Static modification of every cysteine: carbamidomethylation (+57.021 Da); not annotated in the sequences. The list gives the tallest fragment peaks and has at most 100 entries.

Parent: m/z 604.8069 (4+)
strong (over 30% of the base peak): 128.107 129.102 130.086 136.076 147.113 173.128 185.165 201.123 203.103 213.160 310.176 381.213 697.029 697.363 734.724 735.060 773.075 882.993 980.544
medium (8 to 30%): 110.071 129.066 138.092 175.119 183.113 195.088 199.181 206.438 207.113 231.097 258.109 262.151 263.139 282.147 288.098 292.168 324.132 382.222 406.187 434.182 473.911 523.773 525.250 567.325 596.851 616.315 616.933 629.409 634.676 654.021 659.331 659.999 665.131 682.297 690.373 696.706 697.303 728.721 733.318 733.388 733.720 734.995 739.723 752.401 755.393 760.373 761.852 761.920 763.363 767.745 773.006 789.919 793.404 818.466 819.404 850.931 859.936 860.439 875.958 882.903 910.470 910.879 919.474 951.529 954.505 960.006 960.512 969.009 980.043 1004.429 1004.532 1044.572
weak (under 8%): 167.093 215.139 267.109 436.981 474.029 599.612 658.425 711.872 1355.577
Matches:
* VTEQGHELSNEERNLLSVAYK	highly likely, 90%
Mods: none
Molecular formula: C103H166N30O37
Error: -1.9 ppm
Explained intensity: 28%
Bonds covered: 4 of 20
Protein match: 14-3-3 protein beta/alpha (YWHAB, P31946)
Organism: Homo sapiens
Order taken from the database: V1-T2, E3-V18
Ions assigned:
m/z 110.071: imm. H
m/z 129.102: y1-H2O
m/z 130.086: y1-NH3
m/z 136.076: imm. Y
m/z 147.113: y1
m/z 173.128: a2
m/z 183.113: b2-H2O
m/z 201.123: b2
m/z 292.168: y2-H2O
m/z 310.176: y2
m/z 324.132: GHE internal
m/z 381.213: y3

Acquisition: Sampled organism(s): Homo sapiens. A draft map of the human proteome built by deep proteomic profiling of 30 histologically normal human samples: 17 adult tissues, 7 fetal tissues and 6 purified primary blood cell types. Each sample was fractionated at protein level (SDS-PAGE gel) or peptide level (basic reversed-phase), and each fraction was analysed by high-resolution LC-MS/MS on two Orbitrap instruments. Recorded for this sample: clinical group: histologically normal; time: adult; material: frontal cortex; extract: basic reversed-phase peptide fractionation; method: basic reversed-phase fractionation, LTQ Orbitrap Elite; fraction: 20. Fragmented by HCD.